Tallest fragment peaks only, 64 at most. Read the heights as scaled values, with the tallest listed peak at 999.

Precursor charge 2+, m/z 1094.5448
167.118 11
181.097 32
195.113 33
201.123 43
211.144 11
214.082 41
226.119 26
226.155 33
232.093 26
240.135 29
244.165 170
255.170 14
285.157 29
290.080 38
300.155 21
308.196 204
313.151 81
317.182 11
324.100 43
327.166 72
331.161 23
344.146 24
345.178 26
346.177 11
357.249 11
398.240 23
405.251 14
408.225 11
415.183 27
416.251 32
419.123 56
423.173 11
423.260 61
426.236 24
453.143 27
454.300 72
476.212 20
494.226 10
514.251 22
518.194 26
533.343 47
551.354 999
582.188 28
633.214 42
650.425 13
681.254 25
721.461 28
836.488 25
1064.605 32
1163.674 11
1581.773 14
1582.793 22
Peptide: LSGSVYC[+57.0215]EEVDIDAVPPLPK
Match confidence: near certain, 99%
Modifications: carbamidomethylation on C7
Calculated mass: 2187.0769 Da
Error: -0.9 ppm
Backbone bonds with an ion: 12 of 19
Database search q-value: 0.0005
Protein: Mimecan (OGN, P20774)
Location: 100-119
Species: Homo sapiens
Residues whose order the peaks leave open: L1-S2, G3-S4, V5-Y6, C7-E9, D11-I12, P19-K20
Ion assignments:
167.118 11 internal-PP-CO
181.097 32 ?
195.113 33 internal-PP
201.123 43 b2
211.144 11 internal-PL
214.082 41 internal-SGS-H2O
226.119 26 ?
226.155 33 y2-H2O
232.093 26 internal-SGS
240.135 29 b3-H2O
244.165 170 y2
255.170 14 ?
285.157 29 ?
290.080 38 internal-C[+57.0215]E
300.155 21 internal-IDA
308.196 204 internal-PPL
313.151 81 ?
317.182 11 a4
324.100 43 internal-YC[+57.0215]
327.166 72 b4-H2O
331.161 23 internal-SGSV
344.146 24 internal-EVD
345.178 26 b4
346.177 11 ?
357.249 11 y3
398.240 23 ?
405.251 14 internal-PPLP
408.225 11 ?
415.183 27 internal-DIDA
416.251 32 ?
419.123 56 internal-C[+57.0215]EE
423.173 11 internal-VYC[+57.0215]
423.260 61 ?
426.236 24 b5-H2O
453.143 27 internal-YC[+57.0215]E
454.300 72 y4
476.212 20 ?
494.226 10 ?
514.251 22 ?
518.194 26 internal-C[+57.0215]EEV
533.343 47 ?
551.354 999 y5
582.188 28 internal-YC[+57.0215]EE
633.214 42 ?
650.425 13 y6
681.254 25 ?
721.461 28 y7
836.488 25 y8
1064.605 32 y10
1163.674 11 y11
1581.773 14 y14
1582.793 22 ?

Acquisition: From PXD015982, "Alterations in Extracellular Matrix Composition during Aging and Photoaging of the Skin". Sample source (organism): Homo sapiens. Experimental condition: material: skin, forearm (sun-exposed). Protease for the digest: trypsin. The instrument in this experiment was LTQ Orbitrap Velos.